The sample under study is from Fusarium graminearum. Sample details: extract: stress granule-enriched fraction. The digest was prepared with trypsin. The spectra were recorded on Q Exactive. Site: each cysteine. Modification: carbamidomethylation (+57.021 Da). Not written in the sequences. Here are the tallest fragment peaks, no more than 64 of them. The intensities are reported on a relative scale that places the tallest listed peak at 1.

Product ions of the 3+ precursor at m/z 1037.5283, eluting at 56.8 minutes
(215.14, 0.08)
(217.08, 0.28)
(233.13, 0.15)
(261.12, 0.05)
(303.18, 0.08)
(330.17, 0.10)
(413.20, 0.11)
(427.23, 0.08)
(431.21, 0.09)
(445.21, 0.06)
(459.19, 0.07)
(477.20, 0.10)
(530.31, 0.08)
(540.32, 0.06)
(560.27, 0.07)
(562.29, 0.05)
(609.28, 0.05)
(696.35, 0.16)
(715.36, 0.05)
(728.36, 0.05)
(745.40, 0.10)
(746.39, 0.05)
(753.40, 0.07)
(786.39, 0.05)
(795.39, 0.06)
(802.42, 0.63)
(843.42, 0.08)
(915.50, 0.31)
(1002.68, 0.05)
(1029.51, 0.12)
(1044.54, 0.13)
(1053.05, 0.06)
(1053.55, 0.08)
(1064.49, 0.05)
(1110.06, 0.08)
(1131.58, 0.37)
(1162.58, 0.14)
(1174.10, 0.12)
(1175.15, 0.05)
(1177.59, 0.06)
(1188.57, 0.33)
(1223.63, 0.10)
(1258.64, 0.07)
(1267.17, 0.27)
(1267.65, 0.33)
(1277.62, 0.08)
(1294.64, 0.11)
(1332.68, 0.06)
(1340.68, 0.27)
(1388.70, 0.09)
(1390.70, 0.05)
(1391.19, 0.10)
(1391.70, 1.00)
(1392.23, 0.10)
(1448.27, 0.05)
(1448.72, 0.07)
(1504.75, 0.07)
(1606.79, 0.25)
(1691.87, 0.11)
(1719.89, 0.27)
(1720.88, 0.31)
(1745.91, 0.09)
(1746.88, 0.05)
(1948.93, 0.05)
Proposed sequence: SELTFSVQNRPAFELPYSEIGNTNLAGR
Est. probability: 90%
Next best: none in contention
Mods: none
Elemental formula: C137H212N38O45
Precursor mass error: +5.2 ppm
Share of listed intensity explained: 75%
Backbone bonds with an ion: 19 of 27
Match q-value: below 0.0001
Order not shown by the fragments: S1-E2, P11-E14, N22-T23, N24-L25, A26-R28
Fragment ions: {"y3": 303.18, "y5": 530.31, "y7": 745.40, "y8": 802.42, "y9": 915.50, "y10": 1044.54, "y11": 1131.58, "y12": 1294.64, "y13": 1391.70, "y13++": 696.35, "y14": 1504.75, "y19++": 1053.05, "y20++": 1110.06, "y21++": 1174.10, "y22++": 1223.63, "y23++": 1267.17, "y24++": 1340.68, "y25++": 1391.19, "b2": 217.08, "b3": 330.17, "b4": 431.21, "b10": 1162.58, "b14": 1606.79, "b15": 1719.89, "y7-NH3": 728.36, "y12-NH3": 1277.62, "y23-NH3++": 1258.64, "b4-H2O": 413.20, "b5-H2O": 560.27, "b14-NH3++": 795.39, "a15": 1691.87, "internal LT": 215.14, "internal PY-CO": 233.13, "internal PY": 261.12, "internal PAFE": 445.21, "internal PYSE": 477.20, "y19++ M+1": 1053.55, "b15 M+1": 1720.88}